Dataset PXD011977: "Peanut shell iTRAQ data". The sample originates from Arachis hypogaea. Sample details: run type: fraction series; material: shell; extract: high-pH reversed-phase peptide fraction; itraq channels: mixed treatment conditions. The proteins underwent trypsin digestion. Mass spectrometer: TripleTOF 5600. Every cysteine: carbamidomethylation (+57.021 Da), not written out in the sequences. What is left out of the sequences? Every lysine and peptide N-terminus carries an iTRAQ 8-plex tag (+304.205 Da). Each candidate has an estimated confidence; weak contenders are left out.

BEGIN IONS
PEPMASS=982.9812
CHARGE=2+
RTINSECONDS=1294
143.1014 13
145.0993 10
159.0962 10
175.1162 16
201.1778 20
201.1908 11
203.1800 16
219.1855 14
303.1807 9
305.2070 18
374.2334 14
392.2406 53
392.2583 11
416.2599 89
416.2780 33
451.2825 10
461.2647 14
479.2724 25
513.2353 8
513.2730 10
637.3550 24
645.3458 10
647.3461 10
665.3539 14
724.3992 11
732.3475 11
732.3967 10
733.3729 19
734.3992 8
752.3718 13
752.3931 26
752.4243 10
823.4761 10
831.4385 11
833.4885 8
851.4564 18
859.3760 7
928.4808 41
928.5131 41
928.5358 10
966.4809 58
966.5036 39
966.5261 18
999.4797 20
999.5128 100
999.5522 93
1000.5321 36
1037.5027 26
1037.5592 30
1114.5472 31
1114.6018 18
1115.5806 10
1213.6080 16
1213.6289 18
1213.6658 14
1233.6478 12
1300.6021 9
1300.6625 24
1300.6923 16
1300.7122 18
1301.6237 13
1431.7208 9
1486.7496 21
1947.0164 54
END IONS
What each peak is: {"y1 +R": 175.12, "y3 +GA": 303.18, "y4 +I": 416.26, "y9": 831.44, "y10 +P": 928.48, "y11 +A": 999.51, "y12 +D": 1114.55, "y13 +V": 1213.61, "y14 +S": 1300.66, "y15 +W": 1486.75, "b1 +S": 392.24, "b2 +S": 479.27, "b3 +W": 665.35, "b4 +S": 752.39, "b5 +V": 851.46, "b6 +D": 966.48, "b7 +A": 1037.50, "b9 +PV": 1233.65, "y5-H2O": 513.27, "b2-H2O": 461.26, "b3-H2O": 647.35, "a2": 451.28, "a3": 637.36}
Proposed peptide: SSWSVDAPVSGGDIGAR - 99%
Modified residues: only the fixed ones
Theoretical neutral mass: 1963.9906 Da
Share of listed intensity explained: 46%
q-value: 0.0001